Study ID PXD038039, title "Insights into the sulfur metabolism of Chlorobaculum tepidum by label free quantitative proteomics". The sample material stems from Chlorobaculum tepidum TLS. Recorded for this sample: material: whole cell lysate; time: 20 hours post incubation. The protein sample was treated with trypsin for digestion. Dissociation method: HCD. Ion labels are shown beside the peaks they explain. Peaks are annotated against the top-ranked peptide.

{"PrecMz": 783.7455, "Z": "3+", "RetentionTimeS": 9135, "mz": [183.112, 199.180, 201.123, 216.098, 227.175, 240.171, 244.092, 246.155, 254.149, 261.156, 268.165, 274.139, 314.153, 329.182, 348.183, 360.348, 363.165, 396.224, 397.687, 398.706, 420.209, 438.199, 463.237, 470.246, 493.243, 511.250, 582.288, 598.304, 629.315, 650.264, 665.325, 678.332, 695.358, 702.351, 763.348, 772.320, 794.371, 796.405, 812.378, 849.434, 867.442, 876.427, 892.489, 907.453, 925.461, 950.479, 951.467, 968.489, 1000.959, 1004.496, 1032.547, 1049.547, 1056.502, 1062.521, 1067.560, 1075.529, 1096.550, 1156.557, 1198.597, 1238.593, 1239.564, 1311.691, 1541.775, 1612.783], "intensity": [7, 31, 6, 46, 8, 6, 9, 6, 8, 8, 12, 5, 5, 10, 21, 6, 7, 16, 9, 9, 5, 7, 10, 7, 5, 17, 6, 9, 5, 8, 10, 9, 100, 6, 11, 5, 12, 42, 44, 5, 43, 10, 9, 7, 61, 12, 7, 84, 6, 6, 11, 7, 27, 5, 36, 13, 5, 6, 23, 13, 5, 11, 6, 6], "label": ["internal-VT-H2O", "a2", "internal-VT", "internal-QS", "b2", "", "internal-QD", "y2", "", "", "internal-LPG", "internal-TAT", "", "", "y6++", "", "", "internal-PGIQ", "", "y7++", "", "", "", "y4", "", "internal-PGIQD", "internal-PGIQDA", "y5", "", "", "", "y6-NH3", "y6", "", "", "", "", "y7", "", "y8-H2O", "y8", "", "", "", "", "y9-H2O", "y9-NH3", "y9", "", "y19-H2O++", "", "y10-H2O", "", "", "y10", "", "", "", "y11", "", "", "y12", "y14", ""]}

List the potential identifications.
1. LLPGIQDATELMVTATPQSHAR	99%

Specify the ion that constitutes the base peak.
Ion y6 is the peak at m/z 695.358: the last 6 residues (PQSHAR), charge 1+.

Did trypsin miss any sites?
No missed sites.